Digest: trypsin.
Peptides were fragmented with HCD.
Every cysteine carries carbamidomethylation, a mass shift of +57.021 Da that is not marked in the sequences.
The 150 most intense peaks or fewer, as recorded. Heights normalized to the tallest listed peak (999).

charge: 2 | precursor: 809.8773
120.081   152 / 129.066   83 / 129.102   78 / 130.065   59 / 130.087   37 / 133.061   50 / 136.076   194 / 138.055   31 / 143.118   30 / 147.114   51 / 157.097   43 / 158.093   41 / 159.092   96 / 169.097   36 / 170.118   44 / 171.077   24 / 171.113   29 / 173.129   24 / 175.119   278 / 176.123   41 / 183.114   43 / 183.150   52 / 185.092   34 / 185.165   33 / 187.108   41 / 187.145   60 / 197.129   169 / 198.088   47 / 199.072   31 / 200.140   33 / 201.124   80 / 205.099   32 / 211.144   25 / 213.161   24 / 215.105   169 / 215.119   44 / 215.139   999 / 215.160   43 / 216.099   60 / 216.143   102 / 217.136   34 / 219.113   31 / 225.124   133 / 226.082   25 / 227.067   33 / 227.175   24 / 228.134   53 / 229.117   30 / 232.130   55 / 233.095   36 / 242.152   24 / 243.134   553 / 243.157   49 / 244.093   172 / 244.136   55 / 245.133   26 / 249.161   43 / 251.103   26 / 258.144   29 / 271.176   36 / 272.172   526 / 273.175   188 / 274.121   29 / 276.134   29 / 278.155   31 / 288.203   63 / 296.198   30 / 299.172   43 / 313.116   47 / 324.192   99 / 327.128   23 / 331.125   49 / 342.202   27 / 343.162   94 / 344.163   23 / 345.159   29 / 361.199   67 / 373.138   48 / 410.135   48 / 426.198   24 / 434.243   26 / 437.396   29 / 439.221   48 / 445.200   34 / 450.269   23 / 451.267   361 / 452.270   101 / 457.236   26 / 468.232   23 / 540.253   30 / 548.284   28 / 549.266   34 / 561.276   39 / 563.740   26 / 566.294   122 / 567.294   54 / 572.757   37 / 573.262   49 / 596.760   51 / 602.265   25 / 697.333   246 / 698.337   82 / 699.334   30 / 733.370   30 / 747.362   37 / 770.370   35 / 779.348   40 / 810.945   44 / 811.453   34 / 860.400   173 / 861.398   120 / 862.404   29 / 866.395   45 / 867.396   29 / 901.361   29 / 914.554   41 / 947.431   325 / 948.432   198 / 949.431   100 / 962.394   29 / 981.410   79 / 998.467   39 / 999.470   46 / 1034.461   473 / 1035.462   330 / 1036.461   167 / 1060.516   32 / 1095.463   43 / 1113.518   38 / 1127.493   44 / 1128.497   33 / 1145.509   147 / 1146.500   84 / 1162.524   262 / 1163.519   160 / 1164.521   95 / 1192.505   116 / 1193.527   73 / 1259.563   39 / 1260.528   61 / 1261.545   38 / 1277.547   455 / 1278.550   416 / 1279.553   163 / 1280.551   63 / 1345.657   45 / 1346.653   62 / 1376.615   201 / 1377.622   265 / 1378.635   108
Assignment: EIVDQSSYMDYLR
Est. probability: 0.99
PTMs: none | Monoisotopic mass: 1617.7345 Da | Mass error: +3.4 ppm | Intensity explained: 65% | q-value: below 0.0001 | Observed mass: 1617.740 Da | Order taken from the database: E1-I2
Peaks accounted for: 136.076 = Y immonium | 158.093 = y1-NH3 | 175.119 = y1 | 176.123 = y1 M+1 | 185.165 = int IV-CO | 187.108 = int VD-CO | 198.088 = int QS-H2O | 213.161 = int IV | 215.105 = int VD | 215.139 = a2 | 216.099 = int QS | 216.143 = a2 M+1 | 225.124 = b2-H2O | 233.095 = int SY-H2O | 243.134 = b2 | 244.093 = int DQ | 244.136 = b2 M+1 | 251.103 = int SY | 271.176 = y2-NH3 | 288.203 = y2 | 313.116 = int DQS-H2O | 324.192 = b3-H2O | 331.125 = int DQS | 342.202 = b3 | 343.162 = int VDQ | 344.163 = int VDQ M+1 | 434.243 = y3-NH3 | 439.221 = b4-H2O | 451.267 = y3 | 452.270 = y3 M+1 | 548.284 = y4-H2O | 549.266 = y4-NH3 | 566.294 = y4 | 567.294 = y4 M+1 | 572.757 = y9-H2O^2 | 573.262 = y9-H2O^2 M+1 | 697.333 = y5 | 698.337 = y5 M+1 | 699.334 = y5 M+2 | 860.400 = y6 | 861.398 = y6 M+1 | 862.404 = y6 M+2 | 947.431 = y7 | 948.432 = y7 M+1 | 949.431 = y7 M+2 | 1034.461 = y8 | 1035.462 = y8 M+1 | 1036.461 = y8 M+2 | 1162.524 = y9 | 1163.519 = y9 M+1 | 1164.521 = y9 M+2 | 1260.528 = y10-NH3 | 1277.547 = y10 | 1278.550 = y10 M+1 | 1279.553 = y10 M+2 | 1280.551 = y10 M+3 | 1376.615 = y11 | 1377.622 = y11 M+1 | 1378.635 = y11 M+2